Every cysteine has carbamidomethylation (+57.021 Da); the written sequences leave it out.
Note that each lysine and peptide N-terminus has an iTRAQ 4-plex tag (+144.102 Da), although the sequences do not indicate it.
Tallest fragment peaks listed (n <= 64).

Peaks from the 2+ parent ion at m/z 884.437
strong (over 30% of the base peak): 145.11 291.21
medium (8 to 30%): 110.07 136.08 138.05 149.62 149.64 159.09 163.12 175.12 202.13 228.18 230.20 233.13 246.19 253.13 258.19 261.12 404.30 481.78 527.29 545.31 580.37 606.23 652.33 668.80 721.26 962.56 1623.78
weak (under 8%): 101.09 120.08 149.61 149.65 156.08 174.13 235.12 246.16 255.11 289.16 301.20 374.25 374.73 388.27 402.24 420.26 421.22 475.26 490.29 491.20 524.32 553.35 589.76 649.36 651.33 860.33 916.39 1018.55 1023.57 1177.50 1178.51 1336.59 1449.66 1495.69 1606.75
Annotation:
291.21	y1
145.11	whole tag
159.09	W immonium
404.30	y2
606.23	b4
721.26	b5
202.13	b1
860.33	b6-NH3
174.13	a1
1178.51	b9 isotope
491.20	b3
1177.50	b9
Matches:
  GCEDDRVSNWLK picked at isotope +1 - 80%
  GCEDDRVSN[Deamidated]WLK - 10%
Protein: Acrosin-binding protein (Acrbp, Q3V140)
Position in protein: 447-458
Species: Mus musculus
Measured neutral mass: 1766.859 Da (M+1 peak)

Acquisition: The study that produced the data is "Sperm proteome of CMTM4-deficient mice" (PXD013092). The biological material was derived from Mus musculus. Cmtm4 knockout mice made by CRISPR-Cas9 show male infertility. Sperm proteins from pooled knockout and wild-type mice were compared by iTRAQ-labelled quantitative proteomics. Conditions of this sample: material: sperm; itraq mix: Cmtm4 knockout and wild type. Protease for the digest: trypsin. These spectra were measured on Q Exactive.